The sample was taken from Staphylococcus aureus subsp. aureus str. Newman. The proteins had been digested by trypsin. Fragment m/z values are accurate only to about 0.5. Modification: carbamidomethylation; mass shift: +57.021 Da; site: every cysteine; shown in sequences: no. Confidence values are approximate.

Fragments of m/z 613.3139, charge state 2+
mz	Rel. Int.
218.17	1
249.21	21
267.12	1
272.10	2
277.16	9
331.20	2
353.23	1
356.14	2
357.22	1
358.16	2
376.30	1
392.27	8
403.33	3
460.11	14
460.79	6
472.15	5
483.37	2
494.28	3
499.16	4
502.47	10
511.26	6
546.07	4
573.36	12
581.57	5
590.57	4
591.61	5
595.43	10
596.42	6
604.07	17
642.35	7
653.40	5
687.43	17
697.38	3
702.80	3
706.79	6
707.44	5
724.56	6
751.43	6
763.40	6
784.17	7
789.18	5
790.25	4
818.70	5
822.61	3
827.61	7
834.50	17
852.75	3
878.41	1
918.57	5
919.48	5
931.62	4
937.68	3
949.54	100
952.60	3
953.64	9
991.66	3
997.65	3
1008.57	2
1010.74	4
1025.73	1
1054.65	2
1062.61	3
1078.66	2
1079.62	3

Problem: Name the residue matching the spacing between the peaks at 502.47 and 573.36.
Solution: A difference of 70.89 is observed; it matches alanine (A), residue mass 71.04.

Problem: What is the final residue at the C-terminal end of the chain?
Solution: The residue is lysine (K).

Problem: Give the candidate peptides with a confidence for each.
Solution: YIDFNAGNIAK (99%)

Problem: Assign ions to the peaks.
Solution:
218.17 → y2
249.21 → a2
277.16 → b2
392.27 → b3
502.47 → y5
511.26 → a4
573.36 → y6
653.40 → b5
687.43 → y7
707.44 → b6-17
763.40 → b7-18
834.50 → y8
878.41 → b8-17
949.54 → y9
1008.57 → b9
1079.62 → b10